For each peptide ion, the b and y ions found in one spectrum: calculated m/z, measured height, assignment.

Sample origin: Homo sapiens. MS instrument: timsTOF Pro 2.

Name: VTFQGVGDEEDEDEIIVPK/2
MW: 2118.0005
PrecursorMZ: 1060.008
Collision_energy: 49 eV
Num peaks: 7
244.166 100 y2+
476.250 98 b4+
533.272 44 b5+
632.340 48 b6+
804.389 53 b8+
1057.541 89 y9+
1186.584 73 y10+

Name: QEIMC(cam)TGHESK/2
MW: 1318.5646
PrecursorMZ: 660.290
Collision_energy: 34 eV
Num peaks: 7
371.193 83 b3+
557.268 15 y5+
658.315 32 y6+
763.311 49 b6+
818.346 72 y7+
949.387 14 y8+
1062.471 100 y9+

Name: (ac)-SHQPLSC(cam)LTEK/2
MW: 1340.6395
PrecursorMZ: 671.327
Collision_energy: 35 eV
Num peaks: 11
267.109 77 b2+
377.203 46 y3+
395.167 50 b3+
605.304 31 b5+
650.318 46 y5+
692.336 34 b6+
737.350 32 y6+
850.434 31 y7+
852.367 23 b7+
947.487 100 y8+
965.451 31 b8+

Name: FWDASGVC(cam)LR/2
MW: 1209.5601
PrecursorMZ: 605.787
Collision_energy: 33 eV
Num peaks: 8
449.182 65 b3+
520.219 17 b4+
547.302 29 y4+
604.324 33 y5+
691.356 45 y6+
762.393 63 y7+
877.420 100 y8+
1063.499 7 y9+

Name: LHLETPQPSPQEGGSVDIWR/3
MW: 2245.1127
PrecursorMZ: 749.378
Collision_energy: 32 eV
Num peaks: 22
344.692 40 y5++
364.234 23 b3+
410.222 36 b7++
474.282 21 y3+
493.277 35 b4+
589.309 22 y4+
594.325 63 b5+
614.820 45 b11++
622.307 65 y11++
679.341 10 b12++
691.377 9 b6+
714.349 100 y13++
775.410 18 y6+
819.436 24 b7+
826.905 32 y15++
832.431 35 y7+
889.453 30 y8+
1003.521 27 b9+
1018.495 17 y9+
1146.554 3 y10+
1243.607 27 y11+
1427.691 7 y13+